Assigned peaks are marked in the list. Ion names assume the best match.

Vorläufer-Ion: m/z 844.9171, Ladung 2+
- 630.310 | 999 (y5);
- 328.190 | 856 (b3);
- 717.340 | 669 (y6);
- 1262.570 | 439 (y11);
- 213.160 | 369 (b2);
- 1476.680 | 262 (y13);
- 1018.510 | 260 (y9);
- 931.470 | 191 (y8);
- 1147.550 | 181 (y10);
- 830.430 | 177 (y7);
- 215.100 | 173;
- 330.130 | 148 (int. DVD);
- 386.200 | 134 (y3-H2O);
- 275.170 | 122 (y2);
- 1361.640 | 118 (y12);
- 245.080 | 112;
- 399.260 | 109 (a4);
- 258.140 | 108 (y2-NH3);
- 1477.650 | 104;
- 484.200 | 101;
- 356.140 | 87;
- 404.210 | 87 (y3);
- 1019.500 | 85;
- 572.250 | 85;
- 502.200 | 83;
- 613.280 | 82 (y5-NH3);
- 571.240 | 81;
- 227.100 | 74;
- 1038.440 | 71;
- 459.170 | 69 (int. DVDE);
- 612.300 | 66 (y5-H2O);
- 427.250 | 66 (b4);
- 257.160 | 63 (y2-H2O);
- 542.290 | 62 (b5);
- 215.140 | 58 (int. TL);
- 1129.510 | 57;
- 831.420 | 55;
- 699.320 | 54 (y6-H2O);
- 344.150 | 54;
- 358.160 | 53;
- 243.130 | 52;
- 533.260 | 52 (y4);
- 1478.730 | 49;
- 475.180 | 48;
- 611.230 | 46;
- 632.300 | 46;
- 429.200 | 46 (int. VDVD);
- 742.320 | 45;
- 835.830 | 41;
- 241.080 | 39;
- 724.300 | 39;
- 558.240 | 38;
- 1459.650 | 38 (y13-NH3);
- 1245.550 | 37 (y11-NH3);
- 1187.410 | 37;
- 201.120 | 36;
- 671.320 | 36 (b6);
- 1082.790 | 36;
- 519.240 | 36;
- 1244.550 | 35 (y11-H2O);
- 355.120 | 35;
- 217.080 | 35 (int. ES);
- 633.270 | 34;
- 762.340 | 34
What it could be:
1. LVDVDESTLSPEEQK	99%
PTMs: none | Elemental formula: C71H117N17O30 | Calculated monoisotopic mass: 1687.8152 Da | Bonds covered: 12 of 14 | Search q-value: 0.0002 | Protein match: Splicing factor 3B subunit 1 (Sf3b1, G3V7T6) | Measured neutral mass: 1687.820 Da

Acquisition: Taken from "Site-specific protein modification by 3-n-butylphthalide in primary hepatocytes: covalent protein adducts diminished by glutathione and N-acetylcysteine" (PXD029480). The sample analysed here came from Rattus norvegicus. The study compares the hepatotoxicity of 3-n-butylphthalide and its major metabolites in primary human and rat hepatocytes, and maps covalent protein adducts formed by the reactive metabolite 3-OH-NBP. It also tests whether glutathione or N-acetylcysteine reduces these adducts. The single deposited run appears to be a control sample from rat hepatocytes. Proteolytic enzyme: trypsin. Acquisition instrument: Q Exactive HF-X.